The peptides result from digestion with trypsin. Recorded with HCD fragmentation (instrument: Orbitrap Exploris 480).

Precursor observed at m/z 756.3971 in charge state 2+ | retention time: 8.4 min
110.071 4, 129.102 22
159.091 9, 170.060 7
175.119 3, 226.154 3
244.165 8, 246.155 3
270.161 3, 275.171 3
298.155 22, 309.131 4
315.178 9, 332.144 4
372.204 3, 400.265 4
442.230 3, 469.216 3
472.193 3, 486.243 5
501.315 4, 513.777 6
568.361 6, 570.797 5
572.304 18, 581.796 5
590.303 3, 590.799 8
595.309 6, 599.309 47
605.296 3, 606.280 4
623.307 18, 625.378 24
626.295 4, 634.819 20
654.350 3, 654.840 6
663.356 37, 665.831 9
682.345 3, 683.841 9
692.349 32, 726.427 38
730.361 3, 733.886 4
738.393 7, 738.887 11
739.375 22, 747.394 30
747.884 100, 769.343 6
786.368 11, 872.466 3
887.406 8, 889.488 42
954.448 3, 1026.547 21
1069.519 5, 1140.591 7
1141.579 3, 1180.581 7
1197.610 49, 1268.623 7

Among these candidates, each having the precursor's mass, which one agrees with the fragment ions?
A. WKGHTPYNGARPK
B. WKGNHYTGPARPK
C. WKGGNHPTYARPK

The answer is WKGNHYTGPARPK, option B. How many b and y ions does each candidate match? 11 for A, 21 for B and 11 for C.

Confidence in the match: 99%
Peaks accounted for: 110.071 imm(H), 129.102 y1-H2O, 159.091 imm(W), 226.154 y2-H2O, 244.165 y2, 298.155 b2-NH3, 309.131 int GNH, 315.178 b2, 372.204 b3, 400.265 y3, 469.216 b4-NH3, 472.193 int GNHY, 486.243 b4, 513.777 y9 2+, 568.361 y5, 570.797 y10 2+, 590.303 y11-H2O 2+, 590.799 y11-NH3 2+, 595.309 a5, 599.309 y11 2+, 605.296 b5-H2O, 606.280 b5-NH3, 623.307 b5, 625.378 y6, 626.295 b11-NH3 2+, 634.819 b11 2+, 654.350 y12-H2O 2+, 654.840 y12-NH3 2+, 663.356 y12 2+, 726.427 y7, 747.394 precursor-H2O 2+, 747.884 precursor-NH3 2+, 769.343 b6-NH3, 786.368 b6, 872.466 y8-NH3, 887.406 b7, 889.488 y8, 1026.547 y9, 1140.591 y10, 1180.581 y11-NH3, 1197.610 y11, 1268.623 b11